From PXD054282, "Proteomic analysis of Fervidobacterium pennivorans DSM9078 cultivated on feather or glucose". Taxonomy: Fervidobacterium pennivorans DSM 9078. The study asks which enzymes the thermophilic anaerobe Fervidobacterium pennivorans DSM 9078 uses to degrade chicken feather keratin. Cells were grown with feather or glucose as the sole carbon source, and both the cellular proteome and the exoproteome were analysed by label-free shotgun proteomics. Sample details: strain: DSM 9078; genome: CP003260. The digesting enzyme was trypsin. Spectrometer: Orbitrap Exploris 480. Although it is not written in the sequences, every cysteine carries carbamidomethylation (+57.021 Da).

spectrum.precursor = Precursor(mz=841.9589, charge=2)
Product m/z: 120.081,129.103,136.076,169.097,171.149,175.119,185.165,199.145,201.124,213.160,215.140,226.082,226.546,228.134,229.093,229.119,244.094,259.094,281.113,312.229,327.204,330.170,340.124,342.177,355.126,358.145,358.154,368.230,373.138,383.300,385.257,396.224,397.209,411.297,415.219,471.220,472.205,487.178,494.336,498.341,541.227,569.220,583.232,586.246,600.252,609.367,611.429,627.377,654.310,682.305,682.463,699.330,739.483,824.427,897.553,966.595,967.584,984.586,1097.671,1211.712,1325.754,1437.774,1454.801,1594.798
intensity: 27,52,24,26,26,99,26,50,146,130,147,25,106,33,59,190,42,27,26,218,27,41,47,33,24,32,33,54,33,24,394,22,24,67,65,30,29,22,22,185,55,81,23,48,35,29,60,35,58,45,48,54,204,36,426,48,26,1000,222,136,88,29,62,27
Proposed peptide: VEENNLSGTGAILPIR
Confidence: secure
Modified residues: none; Molecular formula: C72H123N21O25; Precursor error: +2.0 ppm; From protein: Uncharacterized protein (Ferpe_1141, H9UCJ9); Organism: Fervidobacterium pennivorans; Measured neutral mass: 1681.903 Da; Order not shown by the fragments: V1-E2, G8-T9, P14-I15
Peak identities:
- 175.119: y1
- 201.124: a2
- 226.082: EN-H2O internal
- 228.134: NL internal
- 229.093: NN internal
- 229.119: b2
- 244.094: EN internal
- 259.094: EE internal
- 330.170: a3
- 342.177: NNL internal
- 355.126: EEN-H2O internal
- 368.230: y3-NH3
- 373.138: EEN internal
- 385.257: y3
- 471.220: ENNL internal
- 472.205: b4
- 487.178: EENN internal
- 498.341: y4
- 569.220: b5-NH3
- 586.246: b5
- 611.429: y5
- 682.305: b6-NH3
- 682.463: y6
- 699.330: b6
- 739.483: y7
- 897.553: y9
- 984.586: y10
- 1097.671: y11
- 1211.712: y12
- 1325.754: y13
- 1437.774: y14-NH3
- 1454.801: y14